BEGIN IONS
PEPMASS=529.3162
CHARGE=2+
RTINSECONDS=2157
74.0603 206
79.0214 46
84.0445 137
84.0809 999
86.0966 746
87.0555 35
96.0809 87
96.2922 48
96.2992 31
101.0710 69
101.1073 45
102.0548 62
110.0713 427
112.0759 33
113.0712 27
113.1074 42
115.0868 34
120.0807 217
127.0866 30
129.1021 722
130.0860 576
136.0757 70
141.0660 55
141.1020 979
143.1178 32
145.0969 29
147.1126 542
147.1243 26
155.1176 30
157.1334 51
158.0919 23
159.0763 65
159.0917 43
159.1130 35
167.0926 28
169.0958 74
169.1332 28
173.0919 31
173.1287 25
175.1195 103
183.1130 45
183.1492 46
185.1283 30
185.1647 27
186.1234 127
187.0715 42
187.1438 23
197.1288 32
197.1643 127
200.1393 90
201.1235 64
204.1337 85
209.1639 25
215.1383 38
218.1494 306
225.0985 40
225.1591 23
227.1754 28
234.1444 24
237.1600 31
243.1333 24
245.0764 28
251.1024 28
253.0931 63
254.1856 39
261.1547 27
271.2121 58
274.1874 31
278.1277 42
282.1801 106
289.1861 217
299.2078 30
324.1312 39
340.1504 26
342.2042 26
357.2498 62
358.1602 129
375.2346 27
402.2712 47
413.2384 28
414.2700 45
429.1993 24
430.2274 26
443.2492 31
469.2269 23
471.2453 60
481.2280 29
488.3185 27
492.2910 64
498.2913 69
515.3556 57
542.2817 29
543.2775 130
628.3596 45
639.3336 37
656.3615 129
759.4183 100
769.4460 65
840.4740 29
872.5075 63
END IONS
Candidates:
1. (cam)-KLEDLLAAK [possible, 55%]
2. K(cam)LEDLLAAK [unlikely, 35%]
Same sequence; the site is what is uncertain.
Source protein: Transaldolase A (talA, P0A869); Measured neutral mass: 1056.618 Da
Peak labels, taking the likeliest candidate:
* 84.04 = imm E-H2O
* 84.08 = imm K-NH3
* 86.10 = imm L/I
* 101.11 = imm K
* 102.05 = imm E
* 129.10 = y1-H2O
* 130.09 = y1-NH3
* 147.11 = y1
* 186.12 = b1
* 200.14 = y2-H2O
* 201.12 = y2-NH3
* 218.15 = y2
* 271.21 = a2
* 282.18 = b2-NH3
* 289.19 = y3
* 299.21 = b2
* 340.15 = int(LED-H2O)
* 342.20 = int(DLL)
* 358.16 = int(LED)
* 402.27 = y4
* 413.24 = int(DLLA)
* 471.25 = int(LEDL)
* 515.36 = y5
* 543.28 = b4
* 639.33 = b5-NH3
* 656.36 = b5
* 759.42 = y7
* 769.45 = b6
* 840.47 = b7
* 872.51 = y8

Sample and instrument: Species: Escherichia coli. Peptides were produced with trypsin as the protease. The instrument in this experiment was Q Exactive; ions were fragmented by HCD.